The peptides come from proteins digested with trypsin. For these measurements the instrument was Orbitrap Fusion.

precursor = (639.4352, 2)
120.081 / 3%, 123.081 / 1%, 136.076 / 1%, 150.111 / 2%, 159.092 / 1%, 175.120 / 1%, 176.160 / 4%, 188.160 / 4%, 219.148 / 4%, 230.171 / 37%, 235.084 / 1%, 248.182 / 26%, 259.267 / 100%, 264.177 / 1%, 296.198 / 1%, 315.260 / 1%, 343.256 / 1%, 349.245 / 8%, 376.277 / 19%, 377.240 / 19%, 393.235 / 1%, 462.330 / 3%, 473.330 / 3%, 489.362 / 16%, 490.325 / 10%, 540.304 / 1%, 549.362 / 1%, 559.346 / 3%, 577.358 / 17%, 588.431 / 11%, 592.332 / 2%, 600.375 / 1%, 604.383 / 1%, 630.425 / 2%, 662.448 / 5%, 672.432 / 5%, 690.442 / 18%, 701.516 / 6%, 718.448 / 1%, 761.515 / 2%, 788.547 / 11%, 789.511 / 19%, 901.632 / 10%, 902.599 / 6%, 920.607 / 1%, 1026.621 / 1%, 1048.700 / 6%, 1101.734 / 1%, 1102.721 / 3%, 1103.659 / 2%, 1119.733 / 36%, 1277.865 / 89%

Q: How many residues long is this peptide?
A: 7 residues.

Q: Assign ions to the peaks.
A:
376.277  y1 +K(tmt)
489.362  y2 +L
588.431  y3 +V
701.516  y4 +L
788.547  y5 +S
901.632  y6 +L
377.240  b1 +(tmt)-F
490.325  b2 +L
577.358  b3 +S
690.442  b4 +L
789.511  b5 +V
902.599  b6 +L
559.346  b3-H2O
672.432  b4-H2O
349.245  a1
462.330  a2
549.362  a3
662.448  a4
761.515  a5
630.425  prec-H2O++
1277.865  prec
120.081  imm. F
230.171  cleaved tag

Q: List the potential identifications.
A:
#1 (tmt)-FLSLVLK(tmt) - 0.99

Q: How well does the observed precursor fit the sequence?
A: Theory gives m/z 639.4335; the error is then +2.7 ppm.

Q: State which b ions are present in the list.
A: b1, b2, b3, b4, b5 and b6.

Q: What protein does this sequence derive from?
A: Rhomboid protease GluP (gluP, P54493), residues 154 to 160.